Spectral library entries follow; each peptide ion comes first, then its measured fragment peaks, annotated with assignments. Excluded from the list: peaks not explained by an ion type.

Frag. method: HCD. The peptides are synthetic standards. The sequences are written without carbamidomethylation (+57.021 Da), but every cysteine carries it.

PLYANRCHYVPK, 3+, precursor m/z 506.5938
> 110.071: 4 [imm H]
> 129.102: 20 [y1-H2O]
> 130.086: 4 [y1-NH3]
> 136.076: 21 [imm Y]
> 147.113: 14 [y1]
> 183.149: 52 [a2]
> 211.144: 19 [b2]
> 226.155: 23 [y2-H2O]
> 244.165: 100 [y2]
> 343.234: 6 [y3]
> 374.208: 4 [b3]
> 572.787: 6 [y9++]
> 588.274: 29 [b9++]
> 637.807: 9 [b10++]
> 645.810: 3 [y10-NH3++]
> 654.319: 31 [y10++]
> 710.862: 20 [y11++]
> 875.417: 3 [b7]
> 1012.476: 7 [b8]
Chance of being right: 99%

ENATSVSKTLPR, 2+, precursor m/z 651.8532
> 102.055: 4 [a1]
> 155.081: 4 [internal AT-H2O]
> 158.092: 5 [y1-NH3]
> 173.092: 5 [internal AT]
> 175.119: 13 [y1]
> 186.086: 4 [internal NA]
> 216.098: 7 [a2]
> 216.134: 10 [internal SK]
> 226.082: 44 [b2-H2O]
> 227.063: 5 [b2-NH3]
> 244.093: 39 [b2]
> 255.145: 16 [y2-NH3]
> 272.171: 32 [y2]
> 297.119: 23 [b3-H2O]
> 315.130: 16 [b3]
> 351.219: 5 [y6++]
> 385.255: 13 [y3]
> 398.167: 11 [b4-H2O]
> 400.750: 4 [y7++]
> 444.269: 10 [y8++]
> 485.199: 5 [b5-H2O]
> 486.303: 38 [y4]
> 494.792: 8 [y9++]
> 530.312: 9 [y10++]
> 587.338: 4 [y11++]
> 614.398: 24 [y5]
> 642.848: 8 [prec-H2O++]
> 683.420: 4 [y6-H2O]
> 684.409: 4 [y6-NH3]
> 701.430: 100 [y6]
> 800.499: 41 [y7]
> 869.517: 5 [y8-H2O]
> 887.530: 79 [y8]
> 970.567: 5 [y9-H2O]
> 988.578: 50 [y9]
> 1059.616: 22 [y10]
Chance of being right: 99%

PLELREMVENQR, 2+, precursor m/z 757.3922
> 112.086: 16 [imm R-NH3]
> 158.091: 21 [y1-NH3]
> 175.119: 85 [y1]
> 183.149: 69 [a2]
> 211.143: 50 [b2]
> 215.137: 12 [internal LE-CO]
> 243.133: 13 [internal LE]
> 286.149: 16 [y2-NH3]
> 303.176: 28 [y2]
> 340.187: 37 [b3]
> 400.192: 12 [y3-NH3]
> 417.220: 43 [y3]
> 453.270: 12 [b4]
> 546.259: 22 [y4]
> 587.801: 100 [y9++]
> 609.370: 13 [b5]
> 645.323: 21 [y5]
> 652.331: 11 [y10++]
> 748.878: 45 [prec-NH3++]
> 776.370: 28 [y6]
> 869.443: 18 [b7]
> 887.402: 15 [y7-H2O]
> 905.416: 45 [y7]
> 940.527: 25 [a8]
> 968.520: 16 [b8]
> 1044.490: 20 [y8-NH3]
> 1069.563: 29 [a9]
> 1097.565: 33 [b9]
> 1157.570: 28 [y9-NH3]
> 1211.608: 22 [b10]
> 1311.668: 17 [a11]
> 1339.663: 10 [b11]
> 1399.695: 14 [y11-NH3]
Chance of being right: 99%

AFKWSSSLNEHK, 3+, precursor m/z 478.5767
> 110.071: 33 [imm H]
> 120.081: 65 [imm F]
> 129.102: 100 [y1-H2O]
> 130.087: 8 [y1-NH3]
> 147.113: 10 [y1]
> 159.092: 27 [imm W]
> 173.128: 9 [internal SL-CO]
> 191.118: 40 [a2]
> 201.123: 3 [internal SL]
> 219.112: 6 [b2]
> 244.092: 5 [internal NE]
> 249.098: 7 [internal EH-H2O]
> 266.161: 21 [y2-H2O]
> 267.109: 12 [internal EH]
> 274.119: 4 [internal WS]
> 276.171: 10 [internal FK]
> 284.171: 36 [y2]
> 320.673: 3 [y5++]
> 357.180: 3 [internal LNE]
> 363.140: 9 [internal NEH-H2O]
> 381.149: 9 [internal NEH]
> 395.203: 10 [y3-H2O]
> 413.212: 9 [y3]
> 462.251: 5 [internal FKW]
> 494.235: 3 [internal LNEH]
> 509.242: 4 [y4-H2O]
> 510.229: 14 [y4-NH3]
> 527.256: 32 [y4]
> 533.287: 5 [b4]
> 535.751: 3 [y9-NH3++]
> 536.252: 3 [y9-NH3++ 13C]
> 608.310: 4 [y10++]
> 620.318: 5 [b5]
> 622.328: 3 [y5-H2O]
> 640.343: 15 [y5]
> 709.362: 4 [y6-H2O]
> 727.373: 14 [y6]
> 814.406: 9 [y7]
> 883.424: 3 [y8-H2O]
> 884.417: 4 [y8-NH3]
> 901.437: 18 [y8]
> 1070.488: 3 [y9-NH3]
> 1087.517: 12 [y9]
Chance of being right: 99%

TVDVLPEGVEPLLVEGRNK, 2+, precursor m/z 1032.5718
> 129.102: 30 [y1-H2O]
> 173.128: 27 [a2]
> 187.108: 14 [internal VD-CO]
> 201.123: 33 [b2]
> 215.103: 13 [internal VD]
> 227.103: 18 [internal PE]
> 284.123: 18 [internal PEG]
> 298.138: 10 [b3-H2O]
> 316.150: 99 [b3]
> 387.222: 15 [a4]
> 415.220: 17 [b4]
> 474.280: 17 [y4]
> 603.324: 10 [y5]
> 702.391: 10 [y6]
> 815.465: 14 [y7]
> 1025.606: 53 [y9]
> 1136.626: 8 [y10-H2O]
> 1154.653: 12 [y10]
> 1310.743: 24 [y12]
> 1519.811: 14 [y14-NH3]
> 1536.840: 100 [y14]
Chance of being right: 99%